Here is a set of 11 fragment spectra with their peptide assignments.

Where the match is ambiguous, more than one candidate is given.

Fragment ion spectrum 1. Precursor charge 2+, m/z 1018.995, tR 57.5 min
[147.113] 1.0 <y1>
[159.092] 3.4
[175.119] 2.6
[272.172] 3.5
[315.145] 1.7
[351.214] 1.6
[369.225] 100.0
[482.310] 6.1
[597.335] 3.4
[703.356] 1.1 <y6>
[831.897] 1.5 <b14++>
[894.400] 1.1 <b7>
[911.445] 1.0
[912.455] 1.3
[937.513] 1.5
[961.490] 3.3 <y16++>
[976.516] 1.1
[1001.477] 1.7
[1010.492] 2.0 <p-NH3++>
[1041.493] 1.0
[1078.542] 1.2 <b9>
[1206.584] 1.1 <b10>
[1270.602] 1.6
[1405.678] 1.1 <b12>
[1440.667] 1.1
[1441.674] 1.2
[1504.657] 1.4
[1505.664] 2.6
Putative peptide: DHENRLEALQQAQEIDK (90%)
PTMs: none; Intensity explained: 9%

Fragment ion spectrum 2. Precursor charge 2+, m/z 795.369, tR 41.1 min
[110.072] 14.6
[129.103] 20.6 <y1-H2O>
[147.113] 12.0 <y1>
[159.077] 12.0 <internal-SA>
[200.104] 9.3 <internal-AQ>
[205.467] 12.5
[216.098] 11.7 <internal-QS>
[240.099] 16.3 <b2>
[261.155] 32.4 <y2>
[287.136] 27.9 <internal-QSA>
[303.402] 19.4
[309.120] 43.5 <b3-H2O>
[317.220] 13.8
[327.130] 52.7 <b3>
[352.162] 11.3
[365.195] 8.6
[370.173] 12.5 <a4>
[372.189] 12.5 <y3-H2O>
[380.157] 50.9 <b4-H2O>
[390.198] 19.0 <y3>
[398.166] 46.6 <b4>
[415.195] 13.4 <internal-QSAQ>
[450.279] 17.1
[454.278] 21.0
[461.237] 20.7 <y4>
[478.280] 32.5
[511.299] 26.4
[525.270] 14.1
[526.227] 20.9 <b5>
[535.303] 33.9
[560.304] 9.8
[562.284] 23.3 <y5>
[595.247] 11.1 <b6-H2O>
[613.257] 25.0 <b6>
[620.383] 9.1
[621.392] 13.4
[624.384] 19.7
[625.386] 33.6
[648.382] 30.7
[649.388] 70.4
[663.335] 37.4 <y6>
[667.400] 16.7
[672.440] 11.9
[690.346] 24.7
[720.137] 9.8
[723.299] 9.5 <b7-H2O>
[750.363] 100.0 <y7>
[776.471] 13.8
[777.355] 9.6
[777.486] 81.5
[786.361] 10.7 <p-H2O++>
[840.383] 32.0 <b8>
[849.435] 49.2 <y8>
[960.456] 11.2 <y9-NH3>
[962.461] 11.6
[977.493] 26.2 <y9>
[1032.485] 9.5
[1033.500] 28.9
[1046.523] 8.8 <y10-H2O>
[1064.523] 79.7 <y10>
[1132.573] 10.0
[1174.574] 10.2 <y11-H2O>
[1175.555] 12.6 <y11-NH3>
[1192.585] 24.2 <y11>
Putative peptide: (pyro)-QQSAQSQVSTTAENK (90%)
PTMs: cyclisation to pyroglutamate on the N-terminus; Intensity explained: 59%

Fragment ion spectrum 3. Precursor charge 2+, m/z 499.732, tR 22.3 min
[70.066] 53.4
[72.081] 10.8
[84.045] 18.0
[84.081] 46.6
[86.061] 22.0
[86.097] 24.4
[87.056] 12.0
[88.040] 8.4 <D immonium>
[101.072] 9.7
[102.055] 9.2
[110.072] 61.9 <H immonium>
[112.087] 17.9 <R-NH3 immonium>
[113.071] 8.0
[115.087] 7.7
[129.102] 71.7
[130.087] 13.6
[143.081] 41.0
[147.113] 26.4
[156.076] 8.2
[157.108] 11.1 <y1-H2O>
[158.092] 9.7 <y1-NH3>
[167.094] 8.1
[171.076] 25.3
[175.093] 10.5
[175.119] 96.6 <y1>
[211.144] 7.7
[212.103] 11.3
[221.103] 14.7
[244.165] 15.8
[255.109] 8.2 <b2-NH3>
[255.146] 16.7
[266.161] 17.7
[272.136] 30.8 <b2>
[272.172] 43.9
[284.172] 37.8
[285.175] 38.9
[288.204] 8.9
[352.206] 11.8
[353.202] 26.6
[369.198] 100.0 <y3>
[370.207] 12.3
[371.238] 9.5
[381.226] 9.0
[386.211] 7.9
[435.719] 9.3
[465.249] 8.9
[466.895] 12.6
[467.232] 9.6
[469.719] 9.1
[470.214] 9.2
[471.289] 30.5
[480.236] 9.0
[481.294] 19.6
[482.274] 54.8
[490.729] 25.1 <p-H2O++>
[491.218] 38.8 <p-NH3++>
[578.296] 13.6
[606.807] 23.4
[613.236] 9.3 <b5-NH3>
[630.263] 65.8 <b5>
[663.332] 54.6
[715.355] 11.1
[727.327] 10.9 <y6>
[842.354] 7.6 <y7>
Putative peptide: RDWGDHGR (95%)
PTMs: none; Intensity explained: 34%

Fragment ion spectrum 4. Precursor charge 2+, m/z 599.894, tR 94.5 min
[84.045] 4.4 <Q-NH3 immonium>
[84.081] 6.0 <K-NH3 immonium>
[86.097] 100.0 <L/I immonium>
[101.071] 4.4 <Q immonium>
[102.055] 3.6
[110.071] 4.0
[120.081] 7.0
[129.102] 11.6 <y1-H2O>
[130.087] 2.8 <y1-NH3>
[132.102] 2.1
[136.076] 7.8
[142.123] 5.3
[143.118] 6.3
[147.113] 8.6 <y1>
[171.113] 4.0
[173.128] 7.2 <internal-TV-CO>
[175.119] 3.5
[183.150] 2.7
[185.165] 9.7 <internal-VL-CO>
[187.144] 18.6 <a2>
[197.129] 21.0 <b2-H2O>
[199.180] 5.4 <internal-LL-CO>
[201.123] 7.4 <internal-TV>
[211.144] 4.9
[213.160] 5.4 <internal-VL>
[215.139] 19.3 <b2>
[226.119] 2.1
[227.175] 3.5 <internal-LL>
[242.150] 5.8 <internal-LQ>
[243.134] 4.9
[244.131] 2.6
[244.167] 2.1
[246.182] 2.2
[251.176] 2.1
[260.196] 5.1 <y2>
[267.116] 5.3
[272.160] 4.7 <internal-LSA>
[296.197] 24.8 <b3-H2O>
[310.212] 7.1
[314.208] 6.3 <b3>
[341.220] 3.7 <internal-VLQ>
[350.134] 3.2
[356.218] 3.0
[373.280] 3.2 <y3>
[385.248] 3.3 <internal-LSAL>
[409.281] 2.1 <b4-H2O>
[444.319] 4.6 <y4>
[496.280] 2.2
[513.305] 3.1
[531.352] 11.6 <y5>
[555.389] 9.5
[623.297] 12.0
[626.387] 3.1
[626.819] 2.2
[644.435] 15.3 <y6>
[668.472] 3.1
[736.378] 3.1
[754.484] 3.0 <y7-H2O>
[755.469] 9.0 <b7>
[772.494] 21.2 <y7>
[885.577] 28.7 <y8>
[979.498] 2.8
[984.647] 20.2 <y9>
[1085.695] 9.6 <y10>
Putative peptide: ITVLQLSALLK (99%)
PTMs: none; Intensity explained: 77%

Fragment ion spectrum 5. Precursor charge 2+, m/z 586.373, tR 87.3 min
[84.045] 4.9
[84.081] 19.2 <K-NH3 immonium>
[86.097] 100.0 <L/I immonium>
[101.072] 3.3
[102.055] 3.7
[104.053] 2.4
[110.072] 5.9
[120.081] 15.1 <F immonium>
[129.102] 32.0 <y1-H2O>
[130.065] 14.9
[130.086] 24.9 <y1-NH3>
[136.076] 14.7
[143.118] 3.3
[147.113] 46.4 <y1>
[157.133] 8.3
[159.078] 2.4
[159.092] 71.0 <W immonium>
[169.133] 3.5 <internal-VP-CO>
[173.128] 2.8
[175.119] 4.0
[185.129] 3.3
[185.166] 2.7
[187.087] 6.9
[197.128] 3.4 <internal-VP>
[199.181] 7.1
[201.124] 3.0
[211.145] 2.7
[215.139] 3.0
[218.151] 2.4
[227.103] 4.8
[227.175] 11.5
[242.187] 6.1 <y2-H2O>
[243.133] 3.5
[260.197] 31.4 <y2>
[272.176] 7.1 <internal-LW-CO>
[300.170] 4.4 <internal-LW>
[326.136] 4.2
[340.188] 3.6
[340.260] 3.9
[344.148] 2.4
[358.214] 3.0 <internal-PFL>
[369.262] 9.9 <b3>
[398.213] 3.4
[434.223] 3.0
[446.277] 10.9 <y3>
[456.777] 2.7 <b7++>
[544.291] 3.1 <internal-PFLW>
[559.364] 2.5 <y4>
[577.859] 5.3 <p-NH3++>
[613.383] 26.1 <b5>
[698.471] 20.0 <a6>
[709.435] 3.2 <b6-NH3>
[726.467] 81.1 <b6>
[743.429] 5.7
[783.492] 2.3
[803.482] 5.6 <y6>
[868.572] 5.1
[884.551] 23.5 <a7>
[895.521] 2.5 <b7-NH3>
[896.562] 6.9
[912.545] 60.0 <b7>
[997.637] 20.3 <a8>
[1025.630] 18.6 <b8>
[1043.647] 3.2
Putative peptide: RLVPFLWLK (99%)
PTMs: none; Intensity explained: 80%

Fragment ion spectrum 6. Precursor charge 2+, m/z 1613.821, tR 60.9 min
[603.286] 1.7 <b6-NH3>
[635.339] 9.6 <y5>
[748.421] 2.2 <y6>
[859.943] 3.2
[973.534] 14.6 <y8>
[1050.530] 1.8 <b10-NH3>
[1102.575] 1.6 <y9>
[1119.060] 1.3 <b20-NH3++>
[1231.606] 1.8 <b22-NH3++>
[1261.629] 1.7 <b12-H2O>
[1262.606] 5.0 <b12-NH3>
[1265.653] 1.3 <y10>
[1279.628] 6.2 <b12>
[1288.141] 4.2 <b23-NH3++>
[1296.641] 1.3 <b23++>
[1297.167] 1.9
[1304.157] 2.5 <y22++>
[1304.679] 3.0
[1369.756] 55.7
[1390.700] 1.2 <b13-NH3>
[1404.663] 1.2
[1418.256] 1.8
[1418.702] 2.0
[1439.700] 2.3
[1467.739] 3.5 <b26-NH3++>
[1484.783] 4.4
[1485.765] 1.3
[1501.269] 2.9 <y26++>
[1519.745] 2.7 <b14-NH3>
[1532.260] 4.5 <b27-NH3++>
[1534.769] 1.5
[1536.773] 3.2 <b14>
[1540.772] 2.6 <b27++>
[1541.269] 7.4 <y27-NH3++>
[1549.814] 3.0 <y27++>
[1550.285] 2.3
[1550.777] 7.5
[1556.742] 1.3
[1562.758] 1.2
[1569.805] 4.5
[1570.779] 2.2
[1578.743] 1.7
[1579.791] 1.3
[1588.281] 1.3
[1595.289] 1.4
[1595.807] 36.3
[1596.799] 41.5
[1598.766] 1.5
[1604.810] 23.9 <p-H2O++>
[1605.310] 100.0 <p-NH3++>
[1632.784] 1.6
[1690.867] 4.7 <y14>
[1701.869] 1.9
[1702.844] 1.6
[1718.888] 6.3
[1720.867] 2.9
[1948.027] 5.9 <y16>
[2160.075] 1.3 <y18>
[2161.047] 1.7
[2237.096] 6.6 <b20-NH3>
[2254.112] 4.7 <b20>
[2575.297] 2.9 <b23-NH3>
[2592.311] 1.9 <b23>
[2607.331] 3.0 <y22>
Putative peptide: QPAVSHPGHRPDKEPNLTYEPQLPYVEK (90%)
PTMs: none; Intensity explained: 55%

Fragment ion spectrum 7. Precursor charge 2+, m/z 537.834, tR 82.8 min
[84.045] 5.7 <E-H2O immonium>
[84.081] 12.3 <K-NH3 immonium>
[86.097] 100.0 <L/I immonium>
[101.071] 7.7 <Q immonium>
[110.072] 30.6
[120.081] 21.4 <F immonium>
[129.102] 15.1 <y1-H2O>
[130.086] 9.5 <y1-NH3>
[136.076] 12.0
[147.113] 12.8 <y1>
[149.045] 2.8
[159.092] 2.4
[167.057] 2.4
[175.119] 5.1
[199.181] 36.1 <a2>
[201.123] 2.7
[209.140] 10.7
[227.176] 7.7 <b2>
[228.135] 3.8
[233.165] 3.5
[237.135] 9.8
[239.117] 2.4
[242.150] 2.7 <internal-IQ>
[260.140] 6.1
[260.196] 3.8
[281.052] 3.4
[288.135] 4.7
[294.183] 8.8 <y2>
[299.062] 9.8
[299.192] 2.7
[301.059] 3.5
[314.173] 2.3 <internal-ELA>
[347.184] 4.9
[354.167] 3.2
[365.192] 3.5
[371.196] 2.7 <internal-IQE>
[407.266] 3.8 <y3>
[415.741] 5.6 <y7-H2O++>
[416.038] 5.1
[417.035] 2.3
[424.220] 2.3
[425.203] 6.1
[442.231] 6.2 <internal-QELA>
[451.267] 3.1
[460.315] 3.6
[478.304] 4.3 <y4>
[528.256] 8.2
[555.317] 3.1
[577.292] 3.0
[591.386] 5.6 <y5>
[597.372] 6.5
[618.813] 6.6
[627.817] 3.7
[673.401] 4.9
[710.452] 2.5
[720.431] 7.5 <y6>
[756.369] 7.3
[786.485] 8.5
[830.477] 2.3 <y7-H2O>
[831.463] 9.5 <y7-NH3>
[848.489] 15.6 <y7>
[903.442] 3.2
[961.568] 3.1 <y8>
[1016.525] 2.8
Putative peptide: IIQELAIFK (99%)
PTMs: none; Intensity explained: 59%

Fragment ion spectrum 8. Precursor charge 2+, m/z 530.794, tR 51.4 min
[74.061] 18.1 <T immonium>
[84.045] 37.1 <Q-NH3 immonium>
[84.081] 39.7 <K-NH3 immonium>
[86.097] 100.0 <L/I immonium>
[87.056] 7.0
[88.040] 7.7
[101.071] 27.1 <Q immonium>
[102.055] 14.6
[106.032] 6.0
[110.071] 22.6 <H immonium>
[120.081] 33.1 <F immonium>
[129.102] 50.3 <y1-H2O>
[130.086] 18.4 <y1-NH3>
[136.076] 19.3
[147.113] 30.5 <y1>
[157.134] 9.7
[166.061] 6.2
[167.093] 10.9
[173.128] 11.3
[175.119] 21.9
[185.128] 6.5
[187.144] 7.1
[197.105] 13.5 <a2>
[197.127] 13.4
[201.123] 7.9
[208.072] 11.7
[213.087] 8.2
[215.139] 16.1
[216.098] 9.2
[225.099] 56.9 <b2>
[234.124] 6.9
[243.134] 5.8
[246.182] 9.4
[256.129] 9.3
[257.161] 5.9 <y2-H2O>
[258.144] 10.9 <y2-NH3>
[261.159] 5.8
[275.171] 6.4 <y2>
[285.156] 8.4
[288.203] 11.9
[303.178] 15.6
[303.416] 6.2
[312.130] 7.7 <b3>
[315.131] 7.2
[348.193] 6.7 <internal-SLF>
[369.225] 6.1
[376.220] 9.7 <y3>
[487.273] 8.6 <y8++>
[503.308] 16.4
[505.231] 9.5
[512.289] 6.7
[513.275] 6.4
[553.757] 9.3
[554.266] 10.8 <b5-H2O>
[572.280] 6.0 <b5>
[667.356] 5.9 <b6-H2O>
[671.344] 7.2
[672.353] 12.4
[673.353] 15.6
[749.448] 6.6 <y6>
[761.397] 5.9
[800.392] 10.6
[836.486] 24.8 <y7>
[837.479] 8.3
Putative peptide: SHSLFLTQK (99%)
PTMs: none; Intensity explained: 59%

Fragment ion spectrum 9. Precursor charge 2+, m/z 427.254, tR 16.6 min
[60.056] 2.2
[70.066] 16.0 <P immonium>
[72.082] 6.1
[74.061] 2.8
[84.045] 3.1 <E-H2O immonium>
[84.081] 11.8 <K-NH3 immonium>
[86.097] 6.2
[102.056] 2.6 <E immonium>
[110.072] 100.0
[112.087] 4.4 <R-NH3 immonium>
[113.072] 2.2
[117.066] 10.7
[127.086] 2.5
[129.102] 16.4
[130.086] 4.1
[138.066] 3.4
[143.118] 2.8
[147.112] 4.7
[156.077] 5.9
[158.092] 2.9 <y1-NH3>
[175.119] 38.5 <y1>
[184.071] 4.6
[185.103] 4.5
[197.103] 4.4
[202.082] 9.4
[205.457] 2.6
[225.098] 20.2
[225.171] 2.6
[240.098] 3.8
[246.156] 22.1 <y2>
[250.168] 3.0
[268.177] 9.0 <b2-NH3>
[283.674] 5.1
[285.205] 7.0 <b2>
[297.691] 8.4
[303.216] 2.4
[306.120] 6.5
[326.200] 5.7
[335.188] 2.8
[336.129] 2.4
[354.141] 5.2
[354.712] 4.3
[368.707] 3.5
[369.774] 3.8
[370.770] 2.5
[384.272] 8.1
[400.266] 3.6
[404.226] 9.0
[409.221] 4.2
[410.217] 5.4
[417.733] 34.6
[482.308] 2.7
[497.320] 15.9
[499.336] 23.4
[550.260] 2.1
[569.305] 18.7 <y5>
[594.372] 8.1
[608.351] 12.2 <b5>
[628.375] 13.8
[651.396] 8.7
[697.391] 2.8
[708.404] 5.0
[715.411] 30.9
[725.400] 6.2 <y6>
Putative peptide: KRPPEAR (85%)
PTMs: none; Intensity explained: 25%

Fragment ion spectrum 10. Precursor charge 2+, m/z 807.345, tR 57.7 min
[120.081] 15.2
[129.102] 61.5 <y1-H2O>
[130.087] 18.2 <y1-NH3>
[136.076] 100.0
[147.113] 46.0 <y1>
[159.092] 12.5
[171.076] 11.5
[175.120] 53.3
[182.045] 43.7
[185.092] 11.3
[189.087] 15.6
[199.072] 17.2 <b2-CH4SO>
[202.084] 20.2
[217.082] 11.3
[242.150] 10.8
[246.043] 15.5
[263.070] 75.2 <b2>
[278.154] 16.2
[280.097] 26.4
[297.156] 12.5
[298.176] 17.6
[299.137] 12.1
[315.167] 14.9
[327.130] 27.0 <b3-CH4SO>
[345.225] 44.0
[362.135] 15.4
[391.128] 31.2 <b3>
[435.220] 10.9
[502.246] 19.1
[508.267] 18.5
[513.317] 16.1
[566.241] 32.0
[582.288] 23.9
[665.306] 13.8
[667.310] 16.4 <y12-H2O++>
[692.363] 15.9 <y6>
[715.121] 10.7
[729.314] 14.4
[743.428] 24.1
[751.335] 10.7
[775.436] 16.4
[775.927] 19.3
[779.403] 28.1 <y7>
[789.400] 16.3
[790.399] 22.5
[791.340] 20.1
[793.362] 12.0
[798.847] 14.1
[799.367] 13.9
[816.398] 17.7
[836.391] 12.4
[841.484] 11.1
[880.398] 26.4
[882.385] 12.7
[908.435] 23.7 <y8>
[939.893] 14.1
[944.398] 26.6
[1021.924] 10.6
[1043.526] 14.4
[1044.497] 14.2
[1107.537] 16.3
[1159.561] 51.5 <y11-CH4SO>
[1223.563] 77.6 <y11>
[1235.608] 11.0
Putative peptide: DM(ox)QPSMESDM(ox)ALVK (90%)
PTMs: oxidation on M2 and oxidation on M10; Intensity explained: 33%

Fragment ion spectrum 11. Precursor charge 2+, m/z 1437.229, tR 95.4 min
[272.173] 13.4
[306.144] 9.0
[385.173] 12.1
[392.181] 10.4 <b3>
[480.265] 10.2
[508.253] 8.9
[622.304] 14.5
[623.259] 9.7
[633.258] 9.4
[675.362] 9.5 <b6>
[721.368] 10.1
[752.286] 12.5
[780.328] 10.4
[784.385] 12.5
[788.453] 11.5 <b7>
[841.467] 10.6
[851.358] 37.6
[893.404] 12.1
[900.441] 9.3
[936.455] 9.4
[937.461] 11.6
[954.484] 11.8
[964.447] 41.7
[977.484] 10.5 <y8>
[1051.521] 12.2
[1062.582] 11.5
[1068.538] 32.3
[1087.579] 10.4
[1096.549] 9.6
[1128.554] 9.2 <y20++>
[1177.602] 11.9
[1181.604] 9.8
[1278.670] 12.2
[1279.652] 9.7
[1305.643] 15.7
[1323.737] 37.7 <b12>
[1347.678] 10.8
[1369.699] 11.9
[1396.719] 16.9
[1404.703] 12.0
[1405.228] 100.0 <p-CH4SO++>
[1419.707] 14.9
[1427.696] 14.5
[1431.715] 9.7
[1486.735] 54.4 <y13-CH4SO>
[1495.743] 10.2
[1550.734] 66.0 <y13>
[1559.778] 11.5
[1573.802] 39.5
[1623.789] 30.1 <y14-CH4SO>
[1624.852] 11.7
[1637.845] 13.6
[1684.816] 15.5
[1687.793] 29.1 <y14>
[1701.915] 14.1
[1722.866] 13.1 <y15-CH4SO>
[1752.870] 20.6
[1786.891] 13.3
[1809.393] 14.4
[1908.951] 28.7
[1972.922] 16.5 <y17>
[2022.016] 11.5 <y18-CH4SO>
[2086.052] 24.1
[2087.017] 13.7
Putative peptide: VYELLGLLGEVHPSEM(ox)INNAENLFR (90%)
PTMs: oxidation on M16; Intensity explained: 36%

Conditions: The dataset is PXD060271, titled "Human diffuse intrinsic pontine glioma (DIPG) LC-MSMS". In terms of species, the sample is from Homo sapiens. Experimental condition: material: cells; extract: anti-Flag immunoprecipitation. For digestion, trypsin was used. Instrument: Q Exactive HF; fragmentation: HCD.